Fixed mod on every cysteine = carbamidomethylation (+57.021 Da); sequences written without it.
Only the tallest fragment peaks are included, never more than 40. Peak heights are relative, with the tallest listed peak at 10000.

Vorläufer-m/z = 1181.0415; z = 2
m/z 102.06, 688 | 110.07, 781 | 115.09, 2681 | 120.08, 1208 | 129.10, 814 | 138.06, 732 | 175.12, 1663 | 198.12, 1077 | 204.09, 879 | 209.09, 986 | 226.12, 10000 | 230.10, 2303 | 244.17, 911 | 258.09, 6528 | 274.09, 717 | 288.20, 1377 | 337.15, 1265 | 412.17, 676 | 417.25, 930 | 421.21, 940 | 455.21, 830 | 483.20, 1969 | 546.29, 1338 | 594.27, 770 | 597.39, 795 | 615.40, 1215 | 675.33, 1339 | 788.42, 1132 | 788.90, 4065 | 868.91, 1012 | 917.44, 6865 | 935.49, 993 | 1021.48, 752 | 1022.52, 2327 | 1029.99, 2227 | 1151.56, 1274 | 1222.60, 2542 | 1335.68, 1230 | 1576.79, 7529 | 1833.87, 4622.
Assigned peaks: 175.12 [y1 +R], 288.20 [y2 +L], 417.25 [y3 +E], 546.29 [y4 +E], 675.33 [y5 +E], 788.42 [y6 +L], 935.49 [y7 +F], 1022.52 [y8 +S], 1151.56 [y9 +E], 1222.60 [y10 +A], 1335.68 [y11 +L], 1576.79 [y14 +PGS], 788.90 [y14^2], 868.91 [y15^2 +C], 1833.87 [y16 +P], 917.44 [y16^2], 1029.99 [y18^2 +PQ], 1021.48 [y18-NH3^2], 198.12 [int. PQ-CO], 226.12 [int. PQ], 230.10 [int. PC-CO], 258.09 [int. PC], 412.17 [int. PCPG], 483.20 [int. PQPC], 102.06 [imm(E)], 120.08 [imm(F)]
Best match: (ac)-MEPQPCPGSLAESFLEEELR (prob. 99%)
Formula: C101H157N25O36S2
Calculated mass: 2360.0664 Da
Backbone bonds with an ion: 15 of 19
Protein match: Single-strand selective monofunctional uracil DNA glycosylase (SMUG1, Q53HV7)
Residues: 18-37
Measured neutral mass: 2360.068 Da
Order taken from the database: M1-E2, P3-Q4, P7-S9

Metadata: The material is from Homo sapiens. Recorded for this sample: material: bladder tissue; method: LC-MS/MS, Q Exactive HF. For these spectra the fragmentation method was HCD.